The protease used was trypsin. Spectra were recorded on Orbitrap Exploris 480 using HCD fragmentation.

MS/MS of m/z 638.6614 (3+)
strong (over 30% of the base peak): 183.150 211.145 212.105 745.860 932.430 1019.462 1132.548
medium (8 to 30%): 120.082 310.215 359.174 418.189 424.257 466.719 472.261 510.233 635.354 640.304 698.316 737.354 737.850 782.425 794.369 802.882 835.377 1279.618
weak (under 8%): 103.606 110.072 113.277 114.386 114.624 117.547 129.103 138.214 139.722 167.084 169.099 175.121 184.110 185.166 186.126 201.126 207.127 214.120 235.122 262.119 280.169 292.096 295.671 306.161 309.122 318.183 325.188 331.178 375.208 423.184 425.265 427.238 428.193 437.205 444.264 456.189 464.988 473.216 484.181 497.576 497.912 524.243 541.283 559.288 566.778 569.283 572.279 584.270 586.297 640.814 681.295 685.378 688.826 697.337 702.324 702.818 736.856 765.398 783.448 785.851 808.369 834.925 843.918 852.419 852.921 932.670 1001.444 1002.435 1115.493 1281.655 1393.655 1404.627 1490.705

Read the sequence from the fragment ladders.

The precursor sits at m/z 638.6614 with charge 3+, so the neutral mass is 1912.962 Da.

y series, C-terminal residue first, counted from water plus a proton (19.018):
y1 175.121: +156.103 = R
y2 306.161: +131.040 = M
y3 437.205: +131.044 = M
y4 584.270: +147.065 = F
y5 698.316: +114.046 = N
y6 835.377: +137.061 = H
y7 932.430: +97.053 = P
y8 1019.462: +87.032 = S
y9 1132.548: +113.086 = L/I
y10 1279.618: +147.070 = F
y11 1393.655: +114.037 = N
y12 1490.705: +97.050 = P
Interval from the last y ion to the full peptide (MH+): 423.26 = a gap, left open

b-ion ladder, read starting at the N-terminus, from a single proton (1.007):
b2 211.145: +210.138 = a mass that would fit L/I + P
b3 310.215: +99.070 = V
b4 424.257: +114.042 = N
b6 635.354: +211.097 = a mass that would fit N + P
b7 782.425: +147.071 = F

Result: [210.138 Da]VNPNFLSPHNFMMR, incomplete where a mass is shown. Read L as L or I.

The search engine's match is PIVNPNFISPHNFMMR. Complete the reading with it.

PI accounts for the 210.138 gap (calc. 210.137).
The whole peptide comes to 1912.944 Da, against 1912.962 measured.

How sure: 99%
Peak assignments: 110.072 (imm. H); 120.082 (imm. F); 175.121 (y1); 183.150 (a2); 184.110 (int(NP-CO)); 186.126 (int(VN-CO)); 201.126 (int(IS)); 207.127 (int(PH-CO)); 211.145 (b2); 212.105 (int(NP)); 214.120 (int(VN)); 235.122 (int(PH)); 262.119 (int(NF)); 306.161 (y2); 310.215 (b3); 359.174 (int(PNF)); 375.208 (int(NFI)); 418.189 (y6^2); 424.257 (b4); 437.205 (y3); 466.719 (y7^2); 472.261 (int(PNFI)); 473.216 (int(NPNF)); 510.233 (y8^2); 559.288 (int(PNFIS)); 566.778 (y9^2); 584.270 (y4); 635.354 (b6); 640.304 (y10^2); 681.295 (y5-NH3); 688.826 (y11-NH3^2); 697.337 (y11^2); 698.316 (y5); 736.856 (y12-H2O^2); 737.354 (y12-NH3^2); 737.850 (y12-NH3^2+i); 745.860 (y12^2); 765.398 (b7-NH3); 782.425 (b7); 794.369 (y13-NH3^2); 802.882 (y13^2); 835.377 (y6); 852.419 (y14^2); 852.921 (y14^2+i); 932.430 (y7); 1001.444 (y8-H2O); 1002.435 (y8-NH3); 1019.462 (y8); 1132.548 (y9); 1279.618 (y10); 1393.655 (y11); 1490.705 (y12)